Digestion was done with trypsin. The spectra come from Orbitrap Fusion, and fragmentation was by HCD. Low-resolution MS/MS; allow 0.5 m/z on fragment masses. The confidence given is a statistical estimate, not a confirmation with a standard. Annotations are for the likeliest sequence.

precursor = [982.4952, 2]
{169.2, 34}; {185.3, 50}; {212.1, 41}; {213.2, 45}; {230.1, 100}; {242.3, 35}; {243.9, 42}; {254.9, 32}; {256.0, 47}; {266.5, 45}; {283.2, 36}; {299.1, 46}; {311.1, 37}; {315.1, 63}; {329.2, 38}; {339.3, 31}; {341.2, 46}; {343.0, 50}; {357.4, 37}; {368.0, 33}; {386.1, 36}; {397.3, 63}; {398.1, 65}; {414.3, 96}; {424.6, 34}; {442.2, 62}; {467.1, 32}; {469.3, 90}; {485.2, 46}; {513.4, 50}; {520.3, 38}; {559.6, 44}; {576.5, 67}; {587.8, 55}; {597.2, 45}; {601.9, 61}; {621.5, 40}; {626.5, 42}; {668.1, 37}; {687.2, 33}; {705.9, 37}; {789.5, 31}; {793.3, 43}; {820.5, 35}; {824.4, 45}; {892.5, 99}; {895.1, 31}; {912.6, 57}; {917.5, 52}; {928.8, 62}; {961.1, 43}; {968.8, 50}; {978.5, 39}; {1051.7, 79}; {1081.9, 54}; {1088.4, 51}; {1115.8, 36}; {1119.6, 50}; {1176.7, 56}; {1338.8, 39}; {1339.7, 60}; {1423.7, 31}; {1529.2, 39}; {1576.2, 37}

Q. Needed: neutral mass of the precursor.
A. First m/z − 1.00728, then × 2: 1962.976 Da.

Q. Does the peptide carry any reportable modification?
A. Yes, it carries carbamidomethylation on C16.

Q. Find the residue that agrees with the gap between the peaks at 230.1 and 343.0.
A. Peak-to-peak difference 112.9; matches leucine or isoleucine (L/I), residue mass 113.1.

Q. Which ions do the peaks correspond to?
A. 576.5: y_5+, 820.5: y_7+ +ED, 1338.8: y_12+, 230.1: b_3+ +DGG, 343.0: b_4+ +L, 414.3: b_5+ +A, 513.4: b_6+ +V, 626.5: b_7+ +L, 789.5: b_8+ +Y, 212.1: b_3-H2O+

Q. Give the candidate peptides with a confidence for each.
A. DGGLAVLYGNLAEDGC(cam)IVK - confident

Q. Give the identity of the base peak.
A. m/z 230.1 is identified as b_3+, representing the first 3 residues (DGG), charge 1+.

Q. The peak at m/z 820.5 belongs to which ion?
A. The peak at m/z 820.5 is the ion y_7+, which here means the last 7 residues (EDGCIVK), charge 1+.